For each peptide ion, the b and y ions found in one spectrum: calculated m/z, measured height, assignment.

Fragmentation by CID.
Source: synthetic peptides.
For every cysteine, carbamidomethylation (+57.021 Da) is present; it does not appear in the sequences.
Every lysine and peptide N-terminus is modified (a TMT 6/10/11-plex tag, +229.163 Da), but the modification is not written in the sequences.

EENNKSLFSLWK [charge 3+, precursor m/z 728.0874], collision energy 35
mz=359.213 int=15 b1
mz=376.276 int=36 y1
mz=488.255 int=18 b2
mz=537.303 int=44 b5 2+
mz=562.355 int=92 y2
mz=580.819 int=69 b6 2+
mz=602.298 int=8 b3
mz=637.361 int=85 b7 2+
mz=675.439 int=36 y3
mz=710.895 int=100 b8 2+
mz=716.341 int=18 b4
mz=733.960 int=10 y8 2+
mz=754.411 int=95 b9 2+
mz=762.471 int=64 y4
mz=790.982 int=21 y9 2+
mz=810.953 int=77 b10 2+
mz=848.003 int=46 y10 2+
mz=903.993 int=41 b11 2+
mz=909.540 int=62 y5
mz=912.525 int=44 y11 2+
mz=1022.624 int=15 y6
mz=1109.656 int=18 y7
mz=1160.631 int=3 b6
mz=1420.784 int=5 b8
mz=1620.900 int=3 b10

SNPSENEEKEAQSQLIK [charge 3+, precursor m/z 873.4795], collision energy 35
mz=317.202 int=9 b1
mz=376.276 int=48 y1
mz=431.245 int=30 b2
mz=473.300 int=2 y6 2+
mz=489.360 int=30 y2
mz=528.298 int=3 b3
mz=602.444 int=27 y3
mz=615.330 int=5 b4
mz=730.502 int=19 y4
mz=737.383 int=23 b9 2+
mz=744.373 int=25 b5
mz=751.969 int=49 y9 2+
mz=801.904 int=79 b10 2+
mz=816.490 int=39 y10 2+
mz=817.534 int=57 y5
mz=837.423 int=51 b11 2+
mz=858.415 int=16 b6
mz=881.012 int=2 y11 2+
mz=901.452 int=62 b12 2+
mz=938.033 int=35 y12 2+
mz=944.968 int=21 b13 2+
mz=945.593 int=32 y6
mz=987.458 int=23 b7
mz=1002.554 int=7 y13 2+
mz=1008.997 int=49 b14 2+
mz=1016.630 int=41 y7
mz=1046.070 int=6 y14 2+
mz=1065.539 int=81 b15 2+
mz=1094.597 int=100 y15 2+
mz=1116.501 int=31 b8
mz=1122.081 int=73 b16 2+
mz=1145.673 int=20 y8
mz=1151.618 int=39 y16 2+
mz=1473.759 int=2 b9
mz=1502.931 int=3 y9
mz=1602.801 int=3 b10
mz=1673.838 int=2 b11
mz=1801.897 int=3 b12

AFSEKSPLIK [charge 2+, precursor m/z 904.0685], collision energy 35
mz=301.207 int=17 b1
mz=376.276 int=93 y1
mz=448.276 int=17 b2
mz=489.360 int=24 y2
mz=511.308 int=3 b5 2+
mz=535.308 int=9 b3
mz=554.824 int=4 b6 2+
mz=572.397 int=62 y6 2+
mz=602.444 int=3 y3
mz=603.350 int=4 b7 2+
mz=636.918 int=24 y7 2+
mz=659.892 int=45 b8 2+
mz=664.350 int=40 b4
mz=680.434 int=29 y8 2+
mz=699.497 int=71 y4
mz=716.434 int=63 b9 2+
mz=753.968 int=100 y9 2+
mz=786.529 int=56 y5
mz=1021.608 int=56 b5
mz=1108.640 int=59 b6
mz=1143.786 int=41 y6
mz=1205.693 int=7 b7
mz=1272.829 int=16 y7
mz=1318.777 int=40 b8
mz=1359.861 int=17 y8
mz=1431.861 int=88 b9
mz=1506.930 int=18 y9

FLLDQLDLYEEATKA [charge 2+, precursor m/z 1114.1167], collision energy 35
mz=377.239 int=13 b1
mz=447.313 int=7 y2
mz=490.323 int=23 b2
mz=548.361 int=11 y3
mz=603.407 int=15 b3
mz=619.398 int=17 y4
mz=718.434 int=100 b4
mz=748.440 int=15 y5
mz=812.917 int=1 y12 2+
mz=846.492 int=25 b5
mz=877.483 int=21 y6
mz=926.001 int=3 y14 2+
mz=959.576 int=23 b6
mz=1040.546 int=34 y7
mz=1069.593 int=54 b14 2+
mz=1074.603 int=76 b7
mz=1153.630 int=53 y8
mz=1187.687 int=22 b8
mz=1268.657 int=31 y9
mz=1350.751 int=18 b9
mz=1381.741 int=19 y10
mz=1479.793 int=11 b10
mz=1509.800 int=49 y11
mz=1608.836 int=12 b11
mz=1624.827 int=19 y12
mz=1679.873 int=6 b12
mz=1737.911 int=12 y13
mz=1780.921 int=3 b13
mz=1850.995 int=5 y14

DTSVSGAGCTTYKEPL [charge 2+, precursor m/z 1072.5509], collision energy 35
mz=345.197 int=3 b1
mz=446.245 int=2 b2
mz=533.277 int=5 b3
mz=632.345 int=7 b4
mz=715.455 int=5 y4
mz=719.377 int=6 b5
mz=776.399 int=5 b6
mz=847.436 int=8 b7
mz=878.518 int=5 y5
mz=893.956 int=30 b13 2+
mz=904.457 int=4 b8
mz=958.477 int=100 b14 2+
mz=979.566 int=3 y6
mz=1007.004 int=6 b15 2+
mz=1080.614 int=1 y7
mz=1165.536 int=2 b10
mz=1240.645 int=2 y8
mz=1266.583 int=3 b11
mz=1297.666 int=9 y9
mz=1368.703 int=2 y10
mz=1425.724 int=6 y11
mz=1429.647 int=3 b12
mz=1512.757 int=10 y12
mz=1611.825 int=2 y13
mz=1698.857 int=2 y14
mz=1799.905 int=3 y15
mz=1915.947 int=1 b14

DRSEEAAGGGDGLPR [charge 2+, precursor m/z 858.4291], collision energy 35
mz=272.172 int=4 y2
mz=345.197 int=6 b1
mz=385.256 int=1 y3
mz=442.277 int=100 y4
mz=501.298 int=4 b2
mz=557.304 int=1 y5
mz=588.330 int=3 b3
mz=614.326 int=1 y6
mz=637.794 int=12 b11 2+
mz=666.305 int=9 b12 2+
mz=671.347 int=2 y7
mz=686.334 int=71 y14 2+
mz=717.373 int=11 b4
mz=722.847 int=8 b13 2+
mz=728.369 int=3 y8
mz=771.373 int=4 b14 2+
mz=799.406 int=4 y9
mz=846.415 int=6 b5
mz=870.443 int=16 y10
mz=917.453 int=2 b6
mz=988.490 int=2 b7
mz=999.485 int=12 y11
mz=1045.511 int=2 b8
mz=1102.533 int=2 b9
mz=1128.528 int=2 y12
mz=1159.554 int=2 b10
mz=1215.560 int=10 y13
mz=1274.581 int=84 b11
mz=1331.603 int=2 b12
mz=1371.661 int=2 y14
mz=1444.687 int=8 b13
mz=1541.739 int=3 b14